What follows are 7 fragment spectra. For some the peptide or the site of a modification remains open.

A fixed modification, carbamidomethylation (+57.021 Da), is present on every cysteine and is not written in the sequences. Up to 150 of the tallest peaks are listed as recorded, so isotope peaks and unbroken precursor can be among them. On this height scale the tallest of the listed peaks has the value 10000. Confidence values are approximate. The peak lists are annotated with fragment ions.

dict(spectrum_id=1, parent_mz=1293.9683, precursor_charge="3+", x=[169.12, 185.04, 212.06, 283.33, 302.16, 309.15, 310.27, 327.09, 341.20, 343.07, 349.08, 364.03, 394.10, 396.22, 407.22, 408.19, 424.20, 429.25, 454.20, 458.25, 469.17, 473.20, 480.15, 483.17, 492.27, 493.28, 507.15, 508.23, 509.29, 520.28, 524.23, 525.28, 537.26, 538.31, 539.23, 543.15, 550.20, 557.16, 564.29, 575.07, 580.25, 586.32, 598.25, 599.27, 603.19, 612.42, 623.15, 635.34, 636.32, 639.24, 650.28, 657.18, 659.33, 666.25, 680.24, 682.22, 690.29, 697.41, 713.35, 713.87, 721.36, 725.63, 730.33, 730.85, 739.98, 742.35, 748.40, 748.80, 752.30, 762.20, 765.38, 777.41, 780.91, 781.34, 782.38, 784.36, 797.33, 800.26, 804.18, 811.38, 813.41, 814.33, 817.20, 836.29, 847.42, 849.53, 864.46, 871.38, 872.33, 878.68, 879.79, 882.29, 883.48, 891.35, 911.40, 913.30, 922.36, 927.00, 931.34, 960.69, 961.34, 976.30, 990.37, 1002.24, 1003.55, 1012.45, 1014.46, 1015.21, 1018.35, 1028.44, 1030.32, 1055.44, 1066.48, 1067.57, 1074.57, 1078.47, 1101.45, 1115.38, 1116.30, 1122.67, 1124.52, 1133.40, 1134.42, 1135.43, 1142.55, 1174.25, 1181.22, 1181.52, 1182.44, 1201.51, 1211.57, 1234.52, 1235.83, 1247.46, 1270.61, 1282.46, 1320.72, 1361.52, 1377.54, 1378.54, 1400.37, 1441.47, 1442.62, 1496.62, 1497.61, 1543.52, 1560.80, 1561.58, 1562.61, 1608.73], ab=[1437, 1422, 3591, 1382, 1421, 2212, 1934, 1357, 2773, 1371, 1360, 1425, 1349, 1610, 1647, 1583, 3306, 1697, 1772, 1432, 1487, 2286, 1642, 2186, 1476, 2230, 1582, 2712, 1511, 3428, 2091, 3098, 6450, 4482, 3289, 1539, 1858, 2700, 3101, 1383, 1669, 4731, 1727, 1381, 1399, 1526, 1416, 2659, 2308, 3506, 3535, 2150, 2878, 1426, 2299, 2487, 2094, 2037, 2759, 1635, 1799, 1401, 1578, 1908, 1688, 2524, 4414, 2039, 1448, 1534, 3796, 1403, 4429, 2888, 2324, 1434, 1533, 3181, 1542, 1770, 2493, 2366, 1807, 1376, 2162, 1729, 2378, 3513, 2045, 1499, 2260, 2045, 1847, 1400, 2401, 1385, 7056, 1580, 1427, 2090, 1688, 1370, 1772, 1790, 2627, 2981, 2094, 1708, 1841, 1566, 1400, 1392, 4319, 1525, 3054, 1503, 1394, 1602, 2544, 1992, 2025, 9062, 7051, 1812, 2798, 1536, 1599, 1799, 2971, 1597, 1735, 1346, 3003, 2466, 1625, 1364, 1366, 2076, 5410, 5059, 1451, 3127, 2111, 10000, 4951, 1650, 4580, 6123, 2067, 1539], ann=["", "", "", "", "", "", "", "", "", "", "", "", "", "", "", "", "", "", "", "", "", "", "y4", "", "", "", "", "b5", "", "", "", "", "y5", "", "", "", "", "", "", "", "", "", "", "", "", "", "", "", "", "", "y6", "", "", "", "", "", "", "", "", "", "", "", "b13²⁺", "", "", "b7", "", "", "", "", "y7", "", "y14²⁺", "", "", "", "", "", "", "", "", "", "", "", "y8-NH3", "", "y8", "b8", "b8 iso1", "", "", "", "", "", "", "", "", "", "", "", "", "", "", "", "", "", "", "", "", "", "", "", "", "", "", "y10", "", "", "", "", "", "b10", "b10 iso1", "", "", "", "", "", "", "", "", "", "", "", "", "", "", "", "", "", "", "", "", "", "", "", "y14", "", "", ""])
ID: LDAAHSFEFDPQTPNPVINLLPEQQDVVDLGGTM(+15.99)R
Est. probability: 0.90
Mass error: +1.2 ppm | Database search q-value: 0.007 | Observed mass: 3878.883 Da

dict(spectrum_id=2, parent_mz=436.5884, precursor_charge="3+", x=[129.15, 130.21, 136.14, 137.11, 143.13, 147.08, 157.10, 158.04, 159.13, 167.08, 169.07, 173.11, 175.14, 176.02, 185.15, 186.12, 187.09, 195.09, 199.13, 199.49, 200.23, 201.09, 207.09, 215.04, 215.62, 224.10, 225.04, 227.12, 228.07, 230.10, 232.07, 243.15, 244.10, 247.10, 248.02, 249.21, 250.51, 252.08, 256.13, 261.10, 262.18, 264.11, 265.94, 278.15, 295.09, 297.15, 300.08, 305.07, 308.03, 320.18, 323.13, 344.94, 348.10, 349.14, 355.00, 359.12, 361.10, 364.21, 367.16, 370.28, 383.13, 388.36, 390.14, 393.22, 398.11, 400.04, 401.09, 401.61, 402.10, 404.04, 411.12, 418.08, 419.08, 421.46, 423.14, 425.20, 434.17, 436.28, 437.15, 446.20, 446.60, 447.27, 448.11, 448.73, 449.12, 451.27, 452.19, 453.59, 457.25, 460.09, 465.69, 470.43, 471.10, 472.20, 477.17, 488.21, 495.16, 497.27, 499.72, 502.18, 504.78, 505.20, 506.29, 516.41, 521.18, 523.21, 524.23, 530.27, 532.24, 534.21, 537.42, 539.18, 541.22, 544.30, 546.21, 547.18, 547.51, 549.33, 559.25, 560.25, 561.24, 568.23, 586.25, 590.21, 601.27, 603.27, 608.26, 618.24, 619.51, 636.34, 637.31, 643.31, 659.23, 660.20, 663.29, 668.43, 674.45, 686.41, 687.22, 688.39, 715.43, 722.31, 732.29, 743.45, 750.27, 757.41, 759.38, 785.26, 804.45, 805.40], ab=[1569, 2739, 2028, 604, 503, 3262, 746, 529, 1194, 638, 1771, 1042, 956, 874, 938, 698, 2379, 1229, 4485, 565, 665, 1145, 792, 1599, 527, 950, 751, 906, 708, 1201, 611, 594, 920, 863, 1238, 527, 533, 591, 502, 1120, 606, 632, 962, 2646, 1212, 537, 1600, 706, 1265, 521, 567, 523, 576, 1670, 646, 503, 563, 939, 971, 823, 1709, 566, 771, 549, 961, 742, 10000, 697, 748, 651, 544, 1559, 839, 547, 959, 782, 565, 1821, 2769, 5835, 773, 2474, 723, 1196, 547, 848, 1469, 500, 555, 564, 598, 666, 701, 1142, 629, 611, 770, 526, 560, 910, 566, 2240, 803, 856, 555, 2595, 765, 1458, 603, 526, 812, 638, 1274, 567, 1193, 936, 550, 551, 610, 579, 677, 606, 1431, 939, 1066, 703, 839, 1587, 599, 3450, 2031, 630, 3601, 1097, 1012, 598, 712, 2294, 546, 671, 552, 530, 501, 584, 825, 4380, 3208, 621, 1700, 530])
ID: no confident match
Observed mass: 1306.743 Da

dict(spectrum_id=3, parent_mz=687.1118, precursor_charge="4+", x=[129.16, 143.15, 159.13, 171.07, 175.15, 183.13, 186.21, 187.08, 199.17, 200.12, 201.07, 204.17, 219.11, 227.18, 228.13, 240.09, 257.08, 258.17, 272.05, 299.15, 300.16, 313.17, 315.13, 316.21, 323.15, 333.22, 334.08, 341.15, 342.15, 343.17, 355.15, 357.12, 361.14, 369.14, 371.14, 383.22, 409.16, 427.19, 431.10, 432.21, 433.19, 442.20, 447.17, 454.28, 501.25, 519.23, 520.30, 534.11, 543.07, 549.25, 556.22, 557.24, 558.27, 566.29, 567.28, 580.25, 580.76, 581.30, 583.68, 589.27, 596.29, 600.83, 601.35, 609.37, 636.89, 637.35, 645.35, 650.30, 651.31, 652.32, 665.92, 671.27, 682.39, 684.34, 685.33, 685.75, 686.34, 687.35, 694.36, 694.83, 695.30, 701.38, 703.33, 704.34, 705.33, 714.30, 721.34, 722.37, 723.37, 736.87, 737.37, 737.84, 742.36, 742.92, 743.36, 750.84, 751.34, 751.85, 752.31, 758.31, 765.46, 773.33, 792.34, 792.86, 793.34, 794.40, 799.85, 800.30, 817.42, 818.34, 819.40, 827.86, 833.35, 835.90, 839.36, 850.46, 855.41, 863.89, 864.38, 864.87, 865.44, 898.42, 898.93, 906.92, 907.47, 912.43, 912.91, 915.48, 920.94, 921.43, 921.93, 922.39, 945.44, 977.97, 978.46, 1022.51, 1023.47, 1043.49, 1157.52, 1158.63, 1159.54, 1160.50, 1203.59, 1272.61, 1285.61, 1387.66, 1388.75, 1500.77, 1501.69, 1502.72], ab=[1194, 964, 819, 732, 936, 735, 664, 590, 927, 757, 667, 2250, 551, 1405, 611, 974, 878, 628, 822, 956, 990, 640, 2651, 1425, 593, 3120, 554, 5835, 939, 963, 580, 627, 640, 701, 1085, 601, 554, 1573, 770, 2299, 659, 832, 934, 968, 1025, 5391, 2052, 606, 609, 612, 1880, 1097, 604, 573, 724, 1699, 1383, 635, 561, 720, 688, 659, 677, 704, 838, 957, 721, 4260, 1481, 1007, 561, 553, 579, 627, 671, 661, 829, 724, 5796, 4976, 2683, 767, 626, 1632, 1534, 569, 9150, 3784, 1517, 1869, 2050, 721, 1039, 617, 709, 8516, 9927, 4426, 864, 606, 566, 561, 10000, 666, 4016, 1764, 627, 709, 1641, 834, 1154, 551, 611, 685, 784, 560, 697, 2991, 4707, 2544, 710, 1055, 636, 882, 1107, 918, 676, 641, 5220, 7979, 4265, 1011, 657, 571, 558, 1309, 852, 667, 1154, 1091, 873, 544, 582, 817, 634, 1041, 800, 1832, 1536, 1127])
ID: no confident match
Observed mass: 2744.418 Da

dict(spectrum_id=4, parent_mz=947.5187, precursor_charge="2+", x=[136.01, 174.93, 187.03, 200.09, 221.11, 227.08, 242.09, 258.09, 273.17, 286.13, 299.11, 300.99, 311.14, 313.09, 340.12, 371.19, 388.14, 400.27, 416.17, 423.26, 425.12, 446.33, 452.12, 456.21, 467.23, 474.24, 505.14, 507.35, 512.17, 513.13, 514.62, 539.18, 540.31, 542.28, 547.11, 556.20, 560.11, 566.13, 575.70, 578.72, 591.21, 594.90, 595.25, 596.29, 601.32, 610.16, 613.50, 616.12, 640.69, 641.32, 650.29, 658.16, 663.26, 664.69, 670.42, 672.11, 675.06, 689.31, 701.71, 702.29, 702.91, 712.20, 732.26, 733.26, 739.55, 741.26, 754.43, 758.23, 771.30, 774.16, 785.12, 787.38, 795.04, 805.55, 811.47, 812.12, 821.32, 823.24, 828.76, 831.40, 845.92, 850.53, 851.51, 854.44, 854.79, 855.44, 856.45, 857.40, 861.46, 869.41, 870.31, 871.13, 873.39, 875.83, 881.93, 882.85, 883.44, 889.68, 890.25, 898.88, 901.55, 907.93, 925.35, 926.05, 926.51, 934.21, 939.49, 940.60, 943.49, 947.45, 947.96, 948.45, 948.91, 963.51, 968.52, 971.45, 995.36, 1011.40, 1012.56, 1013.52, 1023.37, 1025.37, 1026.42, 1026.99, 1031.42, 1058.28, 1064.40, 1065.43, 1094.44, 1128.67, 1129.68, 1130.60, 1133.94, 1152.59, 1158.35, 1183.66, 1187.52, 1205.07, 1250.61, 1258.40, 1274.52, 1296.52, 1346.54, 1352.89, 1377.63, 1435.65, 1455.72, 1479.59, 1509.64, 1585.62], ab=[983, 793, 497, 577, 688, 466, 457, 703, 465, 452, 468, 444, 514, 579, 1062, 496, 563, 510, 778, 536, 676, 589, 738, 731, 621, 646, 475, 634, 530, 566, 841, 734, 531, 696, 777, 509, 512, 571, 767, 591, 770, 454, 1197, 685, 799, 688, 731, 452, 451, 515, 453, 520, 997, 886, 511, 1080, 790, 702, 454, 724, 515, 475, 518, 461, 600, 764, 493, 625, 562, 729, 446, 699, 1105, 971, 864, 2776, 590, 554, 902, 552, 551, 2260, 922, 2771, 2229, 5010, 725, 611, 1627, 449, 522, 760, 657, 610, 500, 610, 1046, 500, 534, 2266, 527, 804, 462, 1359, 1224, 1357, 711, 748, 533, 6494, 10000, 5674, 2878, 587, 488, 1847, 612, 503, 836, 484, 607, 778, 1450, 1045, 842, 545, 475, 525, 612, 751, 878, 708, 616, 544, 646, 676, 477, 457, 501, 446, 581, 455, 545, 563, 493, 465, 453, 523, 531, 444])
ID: no confident match
Observed mass: 1893.023 Da

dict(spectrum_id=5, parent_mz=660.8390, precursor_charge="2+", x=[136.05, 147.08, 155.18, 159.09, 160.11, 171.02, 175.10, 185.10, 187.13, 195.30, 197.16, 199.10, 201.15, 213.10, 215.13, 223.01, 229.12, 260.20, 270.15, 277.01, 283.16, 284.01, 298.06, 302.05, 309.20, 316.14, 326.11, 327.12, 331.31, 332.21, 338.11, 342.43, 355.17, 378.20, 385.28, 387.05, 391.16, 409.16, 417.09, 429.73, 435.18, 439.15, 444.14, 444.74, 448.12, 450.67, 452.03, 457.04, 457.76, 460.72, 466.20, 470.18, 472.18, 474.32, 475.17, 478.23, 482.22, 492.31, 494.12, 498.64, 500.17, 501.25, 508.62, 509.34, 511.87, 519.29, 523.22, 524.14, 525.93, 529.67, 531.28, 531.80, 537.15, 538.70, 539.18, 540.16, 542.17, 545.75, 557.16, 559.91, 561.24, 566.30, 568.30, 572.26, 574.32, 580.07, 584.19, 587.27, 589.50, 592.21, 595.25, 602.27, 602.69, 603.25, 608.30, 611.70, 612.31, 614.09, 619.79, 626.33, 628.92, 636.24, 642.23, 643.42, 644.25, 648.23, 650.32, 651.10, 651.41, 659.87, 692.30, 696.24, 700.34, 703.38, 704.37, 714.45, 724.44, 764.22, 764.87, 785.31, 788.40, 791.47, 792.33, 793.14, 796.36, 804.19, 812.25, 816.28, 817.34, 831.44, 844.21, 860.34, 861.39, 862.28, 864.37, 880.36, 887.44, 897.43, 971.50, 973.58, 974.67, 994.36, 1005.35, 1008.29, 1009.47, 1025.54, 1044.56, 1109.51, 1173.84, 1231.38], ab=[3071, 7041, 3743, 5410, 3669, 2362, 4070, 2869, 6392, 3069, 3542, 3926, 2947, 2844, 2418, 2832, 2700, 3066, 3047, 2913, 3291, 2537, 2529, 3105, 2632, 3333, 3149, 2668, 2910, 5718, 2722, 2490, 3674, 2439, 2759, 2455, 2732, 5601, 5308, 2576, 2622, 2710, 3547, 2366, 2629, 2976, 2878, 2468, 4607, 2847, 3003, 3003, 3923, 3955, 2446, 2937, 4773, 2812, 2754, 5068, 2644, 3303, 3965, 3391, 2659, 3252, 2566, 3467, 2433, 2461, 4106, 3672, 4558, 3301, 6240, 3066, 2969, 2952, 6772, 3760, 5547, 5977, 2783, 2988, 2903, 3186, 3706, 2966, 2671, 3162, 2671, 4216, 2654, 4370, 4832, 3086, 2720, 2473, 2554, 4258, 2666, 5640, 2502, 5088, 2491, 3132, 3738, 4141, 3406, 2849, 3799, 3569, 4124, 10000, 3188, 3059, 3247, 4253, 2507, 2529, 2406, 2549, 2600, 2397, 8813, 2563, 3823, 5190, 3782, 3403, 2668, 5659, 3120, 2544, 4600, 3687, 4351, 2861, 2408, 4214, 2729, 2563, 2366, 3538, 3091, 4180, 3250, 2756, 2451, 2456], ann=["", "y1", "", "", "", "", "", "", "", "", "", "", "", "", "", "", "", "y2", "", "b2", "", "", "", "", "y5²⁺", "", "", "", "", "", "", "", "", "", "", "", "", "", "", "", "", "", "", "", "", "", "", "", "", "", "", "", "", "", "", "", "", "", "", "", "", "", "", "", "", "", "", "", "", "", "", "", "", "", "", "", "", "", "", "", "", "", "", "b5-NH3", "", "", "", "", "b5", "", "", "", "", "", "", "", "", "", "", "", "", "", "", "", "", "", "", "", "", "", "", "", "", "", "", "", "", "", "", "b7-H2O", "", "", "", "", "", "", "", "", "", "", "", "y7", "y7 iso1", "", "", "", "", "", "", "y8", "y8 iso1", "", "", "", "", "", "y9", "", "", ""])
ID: M(+15.99)EALKDVEEIK
Est. probability: 0.70
Other candidates: another sequence or form - 0.30
Observed mass: 1319.663 Da

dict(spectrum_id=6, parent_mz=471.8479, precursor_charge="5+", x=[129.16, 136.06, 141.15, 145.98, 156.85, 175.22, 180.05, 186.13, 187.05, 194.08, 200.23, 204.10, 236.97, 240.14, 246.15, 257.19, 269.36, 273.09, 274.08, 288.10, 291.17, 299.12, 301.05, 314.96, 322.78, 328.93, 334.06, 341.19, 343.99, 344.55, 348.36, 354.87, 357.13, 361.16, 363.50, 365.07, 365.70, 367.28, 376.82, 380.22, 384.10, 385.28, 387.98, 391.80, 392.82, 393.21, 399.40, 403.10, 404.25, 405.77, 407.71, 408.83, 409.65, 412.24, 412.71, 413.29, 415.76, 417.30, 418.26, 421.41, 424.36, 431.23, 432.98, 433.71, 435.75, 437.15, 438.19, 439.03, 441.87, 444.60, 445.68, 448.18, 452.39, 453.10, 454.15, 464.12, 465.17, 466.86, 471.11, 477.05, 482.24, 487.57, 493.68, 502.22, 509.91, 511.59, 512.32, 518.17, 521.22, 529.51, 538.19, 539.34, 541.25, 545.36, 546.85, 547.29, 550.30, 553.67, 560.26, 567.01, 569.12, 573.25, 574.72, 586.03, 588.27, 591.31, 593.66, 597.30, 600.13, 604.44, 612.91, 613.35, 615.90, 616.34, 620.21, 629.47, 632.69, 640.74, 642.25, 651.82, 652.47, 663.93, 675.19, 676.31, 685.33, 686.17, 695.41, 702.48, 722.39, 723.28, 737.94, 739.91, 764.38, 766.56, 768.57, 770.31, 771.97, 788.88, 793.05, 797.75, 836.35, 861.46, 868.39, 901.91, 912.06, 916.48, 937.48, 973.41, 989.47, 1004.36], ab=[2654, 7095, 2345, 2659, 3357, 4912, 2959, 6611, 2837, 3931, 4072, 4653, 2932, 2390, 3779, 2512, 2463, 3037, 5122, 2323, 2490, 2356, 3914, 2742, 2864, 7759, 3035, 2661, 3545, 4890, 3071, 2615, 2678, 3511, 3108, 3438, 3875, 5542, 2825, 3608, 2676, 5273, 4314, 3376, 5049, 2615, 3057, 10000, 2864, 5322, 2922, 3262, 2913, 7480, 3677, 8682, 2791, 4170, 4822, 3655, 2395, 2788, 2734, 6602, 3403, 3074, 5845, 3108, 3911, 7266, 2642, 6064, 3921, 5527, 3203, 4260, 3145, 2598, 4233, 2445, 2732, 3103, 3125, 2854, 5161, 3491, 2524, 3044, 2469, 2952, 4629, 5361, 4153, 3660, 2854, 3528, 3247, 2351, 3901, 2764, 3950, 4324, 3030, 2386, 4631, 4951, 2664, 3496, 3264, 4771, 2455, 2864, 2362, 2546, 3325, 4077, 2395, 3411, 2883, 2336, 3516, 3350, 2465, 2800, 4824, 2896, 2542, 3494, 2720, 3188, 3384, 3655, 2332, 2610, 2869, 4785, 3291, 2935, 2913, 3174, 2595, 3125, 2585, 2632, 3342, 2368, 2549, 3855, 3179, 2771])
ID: unassigned
Observed mass: 2354.203 Da

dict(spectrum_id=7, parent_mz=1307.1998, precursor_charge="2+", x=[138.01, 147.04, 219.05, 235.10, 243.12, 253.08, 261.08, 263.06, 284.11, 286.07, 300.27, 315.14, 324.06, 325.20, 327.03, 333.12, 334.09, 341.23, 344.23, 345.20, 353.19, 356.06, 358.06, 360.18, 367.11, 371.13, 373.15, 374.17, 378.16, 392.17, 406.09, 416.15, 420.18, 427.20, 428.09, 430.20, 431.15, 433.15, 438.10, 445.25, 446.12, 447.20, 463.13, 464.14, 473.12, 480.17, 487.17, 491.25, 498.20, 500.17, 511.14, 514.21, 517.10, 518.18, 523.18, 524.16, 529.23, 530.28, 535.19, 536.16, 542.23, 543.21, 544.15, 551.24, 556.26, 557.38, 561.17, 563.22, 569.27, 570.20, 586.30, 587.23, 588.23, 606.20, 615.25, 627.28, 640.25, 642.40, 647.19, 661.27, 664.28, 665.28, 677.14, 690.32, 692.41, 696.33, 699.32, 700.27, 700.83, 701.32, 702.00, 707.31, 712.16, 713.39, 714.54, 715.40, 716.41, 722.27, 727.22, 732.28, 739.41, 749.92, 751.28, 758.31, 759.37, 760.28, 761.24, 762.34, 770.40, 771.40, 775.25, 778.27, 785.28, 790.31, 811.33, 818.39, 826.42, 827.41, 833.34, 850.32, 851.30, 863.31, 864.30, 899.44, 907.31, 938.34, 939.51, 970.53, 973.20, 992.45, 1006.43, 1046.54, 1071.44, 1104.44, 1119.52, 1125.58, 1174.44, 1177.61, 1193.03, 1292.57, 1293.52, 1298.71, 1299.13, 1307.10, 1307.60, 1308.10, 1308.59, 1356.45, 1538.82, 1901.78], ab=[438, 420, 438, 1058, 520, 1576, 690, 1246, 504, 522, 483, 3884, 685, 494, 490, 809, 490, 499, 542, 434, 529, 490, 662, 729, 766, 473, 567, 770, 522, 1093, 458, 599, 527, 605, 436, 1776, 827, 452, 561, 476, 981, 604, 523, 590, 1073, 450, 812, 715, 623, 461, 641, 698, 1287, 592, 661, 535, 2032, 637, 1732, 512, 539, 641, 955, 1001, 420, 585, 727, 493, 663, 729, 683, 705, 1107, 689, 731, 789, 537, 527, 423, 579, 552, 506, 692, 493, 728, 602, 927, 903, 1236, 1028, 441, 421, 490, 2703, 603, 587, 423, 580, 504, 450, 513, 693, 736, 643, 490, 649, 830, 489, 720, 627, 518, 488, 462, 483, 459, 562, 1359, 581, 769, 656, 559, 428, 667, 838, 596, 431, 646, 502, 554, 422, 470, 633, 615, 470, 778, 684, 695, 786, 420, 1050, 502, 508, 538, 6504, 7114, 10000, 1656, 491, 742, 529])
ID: no reliable match
Observed mass: 2612.385 Da

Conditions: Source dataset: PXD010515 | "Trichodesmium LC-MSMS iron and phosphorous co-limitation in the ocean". The sample comes from Trichodesmium erythraeum IMS101. Conditions of this sample: strain: IMS101. Protease used: trypsin. Mass spectrometer used: Orbitrap Fusion. Fragment tolerance: 0.5 m/z.